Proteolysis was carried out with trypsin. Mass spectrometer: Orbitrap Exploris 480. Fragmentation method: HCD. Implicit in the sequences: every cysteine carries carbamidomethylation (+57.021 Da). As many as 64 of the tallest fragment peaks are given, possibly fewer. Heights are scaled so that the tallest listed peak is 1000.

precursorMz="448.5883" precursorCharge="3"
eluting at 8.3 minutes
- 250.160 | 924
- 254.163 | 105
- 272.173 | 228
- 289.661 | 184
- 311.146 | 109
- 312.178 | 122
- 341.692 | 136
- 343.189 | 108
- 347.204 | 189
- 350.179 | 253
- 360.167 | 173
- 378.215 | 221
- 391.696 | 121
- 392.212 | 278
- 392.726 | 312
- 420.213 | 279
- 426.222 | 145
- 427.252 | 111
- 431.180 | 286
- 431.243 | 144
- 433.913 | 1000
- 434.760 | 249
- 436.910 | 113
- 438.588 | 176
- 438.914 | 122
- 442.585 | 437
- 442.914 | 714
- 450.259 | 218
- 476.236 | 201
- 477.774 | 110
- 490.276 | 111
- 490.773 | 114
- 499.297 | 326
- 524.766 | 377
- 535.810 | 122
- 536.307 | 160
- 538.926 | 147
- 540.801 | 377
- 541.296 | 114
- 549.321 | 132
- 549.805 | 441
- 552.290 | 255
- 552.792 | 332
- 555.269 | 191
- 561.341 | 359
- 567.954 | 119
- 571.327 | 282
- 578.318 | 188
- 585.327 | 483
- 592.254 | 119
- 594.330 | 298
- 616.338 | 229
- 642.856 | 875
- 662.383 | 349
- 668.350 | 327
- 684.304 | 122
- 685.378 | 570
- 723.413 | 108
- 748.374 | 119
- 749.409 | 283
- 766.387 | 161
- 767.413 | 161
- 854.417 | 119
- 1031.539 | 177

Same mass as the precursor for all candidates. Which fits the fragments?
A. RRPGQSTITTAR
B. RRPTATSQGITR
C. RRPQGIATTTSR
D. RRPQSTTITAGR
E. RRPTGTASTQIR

A. b and y ions that find a matching peak: 10 for A, 3 for B, 4 for C, 3 for D and 3 for E.

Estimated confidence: high, 99%
Marked peaks:
| m/z | ion |
|---|---|
| 289.661 | b5-NH3²⁺ |
| 341.692 | b6²⁺ |
| 347.204 | y3 |
| 392.212 | b7²⁺ |
| 442.585 | precursor-H2O³⁺ |
| 442.914 | precursor-NH3³⁺ |
| 450.259 | b4-NH3 |
| 490.276 | b9-H2O²⁺ |
| 490.773 | b9-NH3²⁺ |
| 540.801 | b10-H2O²⁺ |
| 541.296 | b10-NH3²⁺ |
| 549.805 | b10²⁺ |
| 561.341 | y5 |
| 578.318 | b5-NH3 |
| 585.327 | b11²⁺ |
| 594.330 | y11²⁺ |
| 662.383 | y6 |
| 749.409 | y7 |
| 766.387 | b7-NH3 |
| 1031.539 | y10 |